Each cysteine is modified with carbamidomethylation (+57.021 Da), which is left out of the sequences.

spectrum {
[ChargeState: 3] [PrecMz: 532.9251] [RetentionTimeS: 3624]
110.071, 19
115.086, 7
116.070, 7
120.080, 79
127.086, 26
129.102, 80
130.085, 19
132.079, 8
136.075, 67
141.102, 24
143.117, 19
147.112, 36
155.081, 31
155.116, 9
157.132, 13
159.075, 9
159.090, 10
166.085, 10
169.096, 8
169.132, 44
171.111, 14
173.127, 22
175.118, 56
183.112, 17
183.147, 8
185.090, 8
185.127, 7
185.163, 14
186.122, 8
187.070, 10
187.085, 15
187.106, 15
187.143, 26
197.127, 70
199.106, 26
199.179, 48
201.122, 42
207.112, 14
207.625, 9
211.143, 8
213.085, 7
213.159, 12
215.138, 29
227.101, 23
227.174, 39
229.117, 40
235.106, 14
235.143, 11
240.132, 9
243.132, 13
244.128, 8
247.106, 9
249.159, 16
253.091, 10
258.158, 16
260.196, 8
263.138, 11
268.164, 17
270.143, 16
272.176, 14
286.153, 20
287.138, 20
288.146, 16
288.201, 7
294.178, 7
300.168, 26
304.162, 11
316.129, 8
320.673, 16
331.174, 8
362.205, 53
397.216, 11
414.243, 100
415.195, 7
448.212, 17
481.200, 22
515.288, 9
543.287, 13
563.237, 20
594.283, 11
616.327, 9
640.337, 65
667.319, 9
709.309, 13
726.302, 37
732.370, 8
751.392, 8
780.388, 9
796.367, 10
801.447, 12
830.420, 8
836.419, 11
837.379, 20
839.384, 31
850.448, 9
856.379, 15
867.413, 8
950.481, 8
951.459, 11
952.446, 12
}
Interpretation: LDHDLDFTPEPAAR
Match confidence: firm
Modifications: none
Calculated mass: 1595.7580 Da
Matched intensity: 28%
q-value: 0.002
Protein: Myeloperoxidase (MPO, P05164)
Observed mass: 1595.753 Da
Peptide ends: one end was not made by the enzyme
Order taken from the database: L1-D2, H3-D4, P11-A13
Assignments: 110.071 is imm H, 120.080 is imm F, 175.118 is y1, 201.122 is a2, 207.625 is y4^2+, 229.117 is b2, 240.132 is internal PAA, 263.138 is y5-18^2+, 300.168 is y3-17, 320.673 is y6^2+, 397.216 is y4-17, 414.243 is y4, 481.200 is b4, 543.287 is y5, 594.283 is b5, 640.337 is y6, 709.309 is b6, 856.379 is b7

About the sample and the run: Biological source: Homo sapiens. Experimental condition: material: dental calculus (archaeological). The sample was digested using trypsin. Precursors were fragmented using HCD; instrument: Q Exactive Plus.